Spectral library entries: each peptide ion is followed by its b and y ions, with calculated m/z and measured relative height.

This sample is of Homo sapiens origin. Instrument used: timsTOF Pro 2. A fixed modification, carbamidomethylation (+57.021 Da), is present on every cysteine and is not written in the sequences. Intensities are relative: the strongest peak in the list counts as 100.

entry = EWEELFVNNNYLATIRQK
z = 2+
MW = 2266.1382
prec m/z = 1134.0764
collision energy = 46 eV
Product m/z, Intensity, label
431.272, 81, y(3)
445.172, 100, b(3)
645.404, 99, y(5)
687.298, 53, b(5)
1220.675, 27, y(10)
1433.786, 59, y(12)

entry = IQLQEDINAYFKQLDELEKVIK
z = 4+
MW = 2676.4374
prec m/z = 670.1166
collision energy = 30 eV
Product m/z, Intensity, label
355.234, 87, b(3)
365.247, 89, y(6)²⁺
487.360, 54, y(4)
616.403, 50, y(5)
727.362, 57, b(6)
729.487, 52, y(6)
732.380, 100, b(12)²⁺
745.435, 7, y(12)²⁺
858.529, 56, y(7)
919.507, 63, y(15)²⁺
973.556, 44, y(8)
1033.562, 44, y(17)²⁺
1086.641, 16, y(9)
1098.083, 73, y(18)²⁺
1162.113, 78, y(19)²⁺
1188.589, 36, b(10)
1218.655, 52, y(20)²⁺

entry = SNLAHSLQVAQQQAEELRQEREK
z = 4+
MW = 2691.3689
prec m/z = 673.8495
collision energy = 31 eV
Product m/z, Intensity, label
362.193, 91, b(7)²⁺
386.203, 32, b(4)
426.222, 49, b(8)²⁺
432.257, 36, y(3)
475.756, 52, b(9)²⁺
479.775, 61, y(7)²⁺
511.275, 37, b(10)²⁺
523.262, 28, b(5)
544.296, 42, y(8)²⁺
561.299, 30, y(4)
575.304, 48, b(11)²⁺
608.818, 34, y(9)²⁺
610.294, 24, b(6)
639.333, 18, b(12)²⁺
644.336, 64, y(10)²⁺
689.358, 25, y(5)
708.365, 53, y(11)²⁺
723.378, 27, b(7)
772.395, 77, y(12)²⁺
836.424, 55, y(13)²⁺
851.437, 100, b(8)
871.943, 86, y(14)²⁺
921.477, 27, y(15)²⁺
950.505, 75, b(9)
985.506, 45, y(16)²⁺
1021.543, 76, b(10)
1085.564, 37, y(18)²⁺
1149.601, 25, b(11)